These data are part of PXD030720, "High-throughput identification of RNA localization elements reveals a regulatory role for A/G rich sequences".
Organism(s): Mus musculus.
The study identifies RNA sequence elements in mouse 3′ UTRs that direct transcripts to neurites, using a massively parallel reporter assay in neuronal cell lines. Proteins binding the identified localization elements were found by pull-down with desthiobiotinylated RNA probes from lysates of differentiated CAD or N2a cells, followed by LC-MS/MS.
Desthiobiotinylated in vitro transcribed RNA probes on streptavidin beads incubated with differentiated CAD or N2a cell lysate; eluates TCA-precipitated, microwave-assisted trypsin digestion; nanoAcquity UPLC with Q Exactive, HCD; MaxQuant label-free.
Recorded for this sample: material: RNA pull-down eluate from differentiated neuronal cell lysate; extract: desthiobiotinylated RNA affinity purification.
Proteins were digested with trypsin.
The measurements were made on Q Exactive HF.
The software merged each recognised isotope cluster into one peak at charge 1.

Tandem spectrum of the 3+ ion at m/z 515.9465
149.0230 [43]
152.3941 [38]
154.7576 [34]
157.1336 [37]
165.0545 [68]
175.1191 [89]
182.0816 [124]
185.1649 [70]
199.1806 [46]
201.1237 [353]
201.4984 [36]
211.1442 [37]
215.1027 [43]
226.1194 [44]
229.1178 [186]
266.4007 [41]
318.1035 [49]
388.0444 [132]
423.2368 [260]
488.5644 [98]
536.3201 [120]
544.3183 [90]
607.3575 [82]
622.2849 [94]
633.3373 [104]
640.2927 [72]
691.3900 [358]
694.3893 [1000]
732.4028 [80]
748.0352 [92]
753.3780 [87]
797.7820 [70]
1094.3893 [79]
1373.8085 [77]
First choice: SPQTPELVSALTFR (confident, 99%)
Modifications: none; Precursor mass error: -1.4 ppm; Explained intensity: 44%; Cleavages seen: 7 of 13; From protein: Constitutive coactivator of PPAR-gamma-like protein 2 (Fam120c, Q8C3F2); Residues: 698-711; Taxon: Mus musculus; Observed mass: 1544.818 Da
Marked peaks: [(175.12, "y1"), (423.24, "y3"), (536.32, "y4"), (607.36, "y5"), (694.39, "y6"), (640.29, "b6"), (753.38, "b7"), (622.28, "b6-H2O"), (226.12, "PQ internal")]